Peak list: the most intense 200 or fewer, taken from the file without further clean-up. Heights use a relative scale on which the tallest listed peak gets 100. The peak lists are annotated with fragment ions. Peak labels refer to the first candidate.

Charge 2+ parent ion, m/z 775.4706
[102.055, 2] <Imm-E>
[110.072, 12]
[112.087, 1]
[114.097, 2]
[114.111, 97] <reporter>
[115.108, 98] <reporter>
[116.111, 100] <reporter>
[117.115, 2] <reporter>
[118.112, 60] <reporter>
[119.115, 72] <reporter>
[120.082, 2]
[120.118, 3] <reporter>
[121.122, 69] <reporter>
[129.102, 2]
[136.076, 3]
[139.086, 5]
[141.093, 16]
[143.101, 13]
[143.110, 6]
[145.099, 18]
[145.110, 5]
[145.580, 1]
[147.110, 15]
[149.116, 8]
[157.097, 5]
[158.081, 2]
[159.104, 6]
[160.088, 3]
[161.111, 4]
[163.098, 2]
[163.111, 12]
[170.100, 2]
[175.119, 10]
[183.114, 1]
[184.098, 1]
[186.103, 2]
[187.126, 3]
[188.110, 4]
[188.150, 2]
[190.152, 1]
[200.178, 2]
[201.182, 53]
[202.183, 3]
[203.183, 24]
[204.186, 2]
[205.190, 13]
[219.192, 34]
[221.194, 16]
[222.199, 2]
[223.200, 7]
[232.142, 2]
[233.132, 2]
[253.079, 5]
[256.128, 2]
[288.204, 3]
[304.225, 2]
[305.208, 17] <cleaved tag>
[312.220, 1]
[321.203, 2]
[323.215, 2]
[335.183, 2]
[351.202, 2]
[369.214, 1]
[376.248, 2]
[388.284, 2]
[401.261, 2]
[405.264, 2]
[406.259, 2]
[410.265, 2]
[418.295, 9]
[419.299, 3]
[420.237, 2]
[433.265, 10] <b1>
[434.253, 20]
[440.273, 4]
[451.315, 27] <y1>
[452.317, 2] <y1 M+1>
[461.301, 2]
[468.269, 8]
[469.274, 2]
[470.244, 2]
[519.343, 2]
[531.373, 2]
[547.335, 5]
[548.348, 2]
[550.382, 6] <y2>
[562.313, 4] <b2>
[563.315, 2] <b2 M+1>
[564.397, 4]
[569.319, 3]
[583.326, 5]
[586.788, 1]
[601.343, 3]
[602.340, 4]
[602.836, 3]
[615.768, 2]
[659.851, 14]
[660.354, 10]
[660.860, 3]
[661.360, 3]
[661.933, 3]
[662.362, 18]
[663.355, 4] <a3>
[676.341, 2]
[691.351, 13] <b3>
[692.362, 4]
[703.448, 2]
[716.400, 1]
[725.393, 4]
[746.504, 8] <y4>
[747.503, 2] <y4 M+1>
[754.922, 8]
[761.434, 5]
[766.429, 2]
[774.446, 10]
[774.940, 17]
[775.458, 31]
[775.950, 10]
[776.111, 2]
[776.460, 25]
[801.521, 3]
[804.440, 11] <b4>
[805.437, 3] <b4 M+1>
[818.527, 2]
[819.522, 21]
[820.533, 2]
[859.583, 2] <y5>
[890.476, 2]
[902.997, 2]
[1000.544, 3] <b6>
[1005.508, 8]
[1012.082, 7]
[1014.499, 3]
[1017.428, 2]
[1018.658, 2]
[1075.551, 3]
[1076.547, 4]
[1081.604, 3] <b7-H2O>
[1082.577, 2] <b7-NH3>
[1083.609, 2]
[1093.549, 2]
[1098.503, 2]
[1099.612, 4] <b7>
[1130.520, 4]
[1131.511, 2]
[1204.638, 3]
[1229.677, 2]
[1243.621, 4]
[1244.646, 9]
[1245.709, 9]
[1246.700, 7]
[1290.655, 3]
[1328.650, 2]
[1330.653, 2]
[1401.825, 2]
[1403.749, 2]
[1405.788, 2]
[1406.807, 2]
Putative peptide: [iTRAQ8plex]-QEELPVVK[iTRAQ8plex] (90%)
Mods: an iTRAQ 8-plex tag on the N-terminus and an iTRAQ 8-plex tag on K8; Calculated monoisotopic mass: 1548.9337 Da; Intensity explained: 45%; Bonds covered: 6 of 7; Protein match: acid phosphatase (C7M84_020968, A0A3R7PCD0); Position in protein: 162-169; Protein's organism: Penaeus vannamei; Neutral mass: 1548.927 Da; Order not shown by the fragments: P5-V6

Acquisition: The sample was prepared from Penaeus vannamei. Conditions of this sample: material: hepatopancreas; treatment: white spot syndrome virus infection; time: 12 h post infection. Proteins were digested with trypsin. Run on Q Exactive HF.